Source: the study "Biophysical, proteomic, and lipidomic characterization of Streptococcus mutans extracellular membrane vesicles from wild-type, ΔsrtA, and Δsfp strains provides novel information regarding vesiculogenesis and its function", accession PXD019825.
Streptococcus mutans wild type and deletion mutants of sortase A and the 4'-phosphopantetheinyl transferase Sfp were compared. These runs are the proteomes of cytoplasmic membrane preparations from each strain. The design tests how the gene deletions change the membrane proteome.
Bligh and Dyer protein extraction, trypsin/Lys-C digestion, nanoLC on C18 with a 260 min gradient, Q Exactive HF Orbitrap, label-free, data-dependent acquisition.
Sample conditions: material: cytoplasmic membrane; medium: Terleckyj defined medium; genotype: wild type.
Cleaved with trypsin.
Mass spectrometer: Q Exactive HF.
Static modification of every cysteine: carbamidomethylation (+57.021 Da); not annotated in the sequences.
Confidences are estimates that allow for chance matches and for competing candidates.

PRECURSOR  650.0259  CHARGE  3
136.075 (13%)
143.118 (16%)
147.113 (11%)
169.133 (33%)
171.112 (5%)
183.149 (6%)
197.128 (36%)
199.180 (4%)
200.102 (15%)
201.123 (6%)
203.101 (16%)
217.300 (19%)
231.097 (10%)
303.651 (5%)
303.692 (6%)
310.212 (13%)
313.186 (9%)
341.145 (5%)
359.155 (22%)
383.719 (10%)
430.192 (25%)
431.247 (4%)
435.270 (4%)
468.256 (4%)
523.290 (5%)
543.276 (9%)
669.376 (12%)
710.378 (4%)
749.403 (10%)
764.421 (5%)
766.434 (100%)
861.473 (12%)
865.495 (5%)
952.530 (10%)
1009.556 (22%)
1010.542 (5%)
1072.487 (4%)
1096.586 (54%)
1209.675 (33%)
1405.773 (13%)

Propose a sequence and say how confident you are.
TEQAIPVISGSVPPHFLR
Confidence: 99%
Other contenders: none

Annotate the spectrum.
169.13 (int(PV-CO)), 197.13 (int(PV)), 200.10 (int(QA)), 201.12 (int(IS)), 203.10 (a2), 231.10 (b2), 310.21 (int(IPV)), 313.19 (int(QAI)), 341.15 (b3-H2O), 359.16 (b3), 383.72 (y6++), 430.19 (b4), 435.27 (y3), 468.26 (y8-NH3++), 543.28 (b5), 669.38 (y5), 749.40 (y6-NH3), 766.43 (y6), 865.50 (y7), 952.53 (y8), 1009.56 (y9), 1096.59 (y10), 1209.68 (y11)

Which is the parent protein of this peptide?
Glutamyl aminopeptidase (pepA, A0AAX1K2Q9), residues 107 to 124.